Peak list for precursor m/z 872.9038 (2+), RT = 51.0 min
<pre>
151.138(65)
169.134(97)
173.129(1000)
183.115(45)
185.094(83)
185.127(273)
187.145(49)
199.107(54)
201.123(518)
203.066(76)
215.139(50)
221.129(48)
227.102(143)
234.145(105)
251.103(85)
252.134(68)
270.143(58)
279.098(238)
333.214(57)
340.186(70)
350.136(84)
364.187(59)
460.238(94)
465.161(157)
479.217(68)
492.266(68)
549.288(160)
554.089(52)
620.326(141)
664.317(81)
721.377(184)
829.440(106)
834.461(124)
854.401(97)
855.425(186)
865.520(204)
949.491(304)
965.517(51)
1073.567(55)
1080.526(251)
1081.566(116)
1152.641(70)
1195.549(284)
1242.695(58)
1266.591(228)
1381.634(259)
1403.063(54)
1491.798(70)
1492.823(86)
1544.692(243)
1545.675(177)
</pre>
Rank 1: TVYDADMDLTASEVSK, 99%
PTMs: none; Monoisotopic mass: 1743.7873 Da; Mass error: +3.3 ppm; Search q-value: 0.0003; Protein's organism: Homo sapiens; Neutral mass: 1743.793 Da
Marked peaks: 234.145 y(2), 333.214 y(3), 549.288 y(5), 620.326 y(6), 721.377 y(7), 834.461 y(8), 949.491 y(9), 1080.526 y(10), 1195.549 y(11), 1266.591 y(12), 1381.634 y(13), 1544.692 y(14), 201.123 b(2), 364.187 b(3), 479.217 b(4), 183.115 b(2)-18, 173.129 a(2), 187.145 int(LT-28), 215.139 int(LT), 251.103 int(YD-28), 279.098 int(YD), 350.136 int(YDA), 465.161 int(YDAD)

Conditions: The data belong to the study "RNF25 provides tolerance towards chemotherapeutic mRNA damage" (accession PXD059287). Sample source (organism): Homo sapiens. The sample: strain: HAP1; material: cells; dose: 5 µM; time: 4 hours; extract: diGly (ubiquitin remnant) peptide enrichment. The enzyme used for digestion was trypsin. The peptide ions were fragmented by HCD; the mass spectrometer was Q Exactive Plus.